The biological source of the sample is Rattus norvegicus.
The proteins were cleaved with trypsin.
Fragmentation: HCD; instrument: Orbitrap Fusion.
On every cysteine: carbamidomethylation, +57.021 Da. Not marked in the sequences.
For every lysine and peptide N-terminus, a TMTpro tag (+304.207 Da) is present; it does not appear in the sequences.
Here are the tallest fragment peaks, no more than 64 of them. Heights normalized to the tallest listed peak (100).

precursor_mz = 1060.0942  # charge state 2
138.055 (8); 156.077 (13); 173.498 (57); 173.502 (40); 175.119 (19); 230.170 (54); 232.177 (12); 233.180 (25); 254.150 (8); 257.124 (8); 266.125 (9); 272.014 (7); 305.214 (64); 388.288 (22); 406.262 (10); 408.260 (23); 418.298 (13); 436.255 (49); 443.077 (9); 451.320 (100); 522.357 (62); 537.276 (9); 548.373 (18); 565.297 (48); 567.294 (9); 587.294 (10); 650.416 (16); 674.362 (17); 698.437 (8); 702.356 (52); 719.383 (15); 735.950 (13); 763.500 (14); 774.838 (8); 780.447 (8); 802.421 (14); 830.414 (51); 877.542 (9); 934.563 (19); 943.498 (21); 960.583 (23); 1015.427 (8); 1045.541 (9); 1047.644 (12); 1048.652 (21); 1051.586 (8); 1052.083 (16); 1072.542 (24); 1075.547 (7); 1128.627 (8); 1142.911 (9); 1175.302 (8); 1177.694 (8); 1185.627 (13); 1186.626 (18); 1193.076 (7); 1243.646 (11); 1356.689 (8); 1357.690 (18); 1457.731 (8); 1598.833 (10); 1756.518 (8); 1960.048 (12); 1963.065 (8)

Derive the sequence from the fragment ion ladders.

The precursor appears at m/z 1060.0942 with charge 2+; its neutral mass is 2118.174 Da.

y series, read from the C-terminus, starting from water plus a proton (19.018):
y1 451.320: +432.302 = K(+304.21)
y2 522.357: +71.037 = A
y3 650.416: +128.059 = Q
y4 763.500: +113.084 = L/I
y5 877.542: +114.042 = N
y6 934.563: +57.021 = G
y7 1047.644: +113.081 = L/I
Between the last y ion and the whole peptide (MH+): 1071.54 = an unread stretch

b ladder (N-terminus first), start = proton (1.007):
b1 436.255: +435.248 = M with the terminal +304.21
b2 565.297: +129.042 = E
b3 702.356: +137.059 = H
b4 830.414: +128.058 = Q
b5 943.498: +113.084 = L/I
b6 1072.542: +129.044 = E
b7 1185.627: +113.085 = L/I
b9 1356.689: +171.062 = a gap (could be G + N, in either order)

Peptide: MEHQLELGNLQAK | calculated mass: 2118.175 Da. The masses do not tell L from I, so that choice is not read from the ladders.

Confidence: 0.99
Fragment assignments: int HQ (266.125), cleaved tag (305.214), a1 (408.260), b1 (436.255), y1 (451.320), y2 (522.357), b2 (565.297), y3 (650.416), a3 (674.362), b3 (702.356), y4 (763.500), a4 (802.421), b4 (830.414), y5 (877.542), y6 (934.563), b5 (943.498), y7 (1047.644), precursor-NH3++ (1051.586), precursor-NH3++ iso1 (1052.083), b6 (1072.542), b7 (1185.627), b7 iso1 (1186.626), b9 (1356.689)